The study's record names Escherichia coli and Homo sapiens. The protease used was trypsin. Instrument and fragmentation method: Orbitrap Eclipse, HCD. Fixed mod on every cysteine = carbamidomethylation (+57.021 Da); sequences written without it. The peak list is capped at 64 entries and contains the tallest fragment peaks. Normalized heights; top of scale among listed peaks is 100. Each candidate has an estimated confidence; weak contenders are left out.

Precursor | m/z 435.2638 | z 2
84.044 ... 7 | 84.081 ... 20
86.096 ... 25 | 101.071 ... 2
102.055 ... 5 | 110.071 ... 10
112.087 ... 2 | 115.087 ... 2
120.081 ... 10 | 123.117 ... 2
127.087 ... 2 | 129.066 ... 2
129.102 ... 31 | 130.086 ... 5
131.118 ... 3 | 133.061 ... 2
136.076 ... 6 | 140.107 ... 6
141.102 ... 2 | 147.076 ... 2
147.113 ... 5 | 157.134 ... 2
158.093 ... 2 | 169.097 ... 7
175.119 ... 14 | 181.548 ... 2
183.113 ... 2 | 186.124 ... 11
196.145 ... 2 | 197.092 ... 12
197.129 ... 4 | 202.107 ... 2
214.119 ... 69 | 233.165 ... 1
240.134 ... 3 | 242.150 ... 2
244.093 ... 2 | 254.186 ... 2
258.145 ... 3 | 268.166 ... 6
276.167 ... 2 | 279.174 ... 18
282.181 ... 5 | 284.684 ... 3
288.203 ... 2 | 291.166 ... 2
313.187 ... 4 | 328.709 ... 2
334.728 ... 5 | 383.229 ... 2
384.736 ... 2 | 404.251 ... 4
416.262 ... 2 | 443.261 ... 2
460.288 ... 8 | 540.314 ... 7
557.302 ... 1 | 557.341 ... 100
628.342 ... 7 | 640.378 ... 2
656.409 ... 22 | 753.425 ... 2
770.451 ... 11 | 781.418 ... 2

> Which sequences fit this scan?
VNVPK(prop)TR (prob. 0.90)

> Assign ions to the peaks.
557.341 is y4, 214.119 is b2, 656.409 is y5, 279.174 is y4++, 175.119 is y1, 197.092 is b2-NH3, 770.451 is y6, 186.124 is a2, 460.288 is y3, 540.314 is y4-NH3, 282.181 is int PK(prop), 197.129 is int VP, 313.187 is b3, 276.167 is y2, 753.425 is y6-NH3, 158.093 is y1-NH3, 112.087 is imm R-NH3, 328.709 is y5++, 254.186 is int PK(prop)-CO, 443.261 is y3-NH3, 383.229 is int PK(prop)T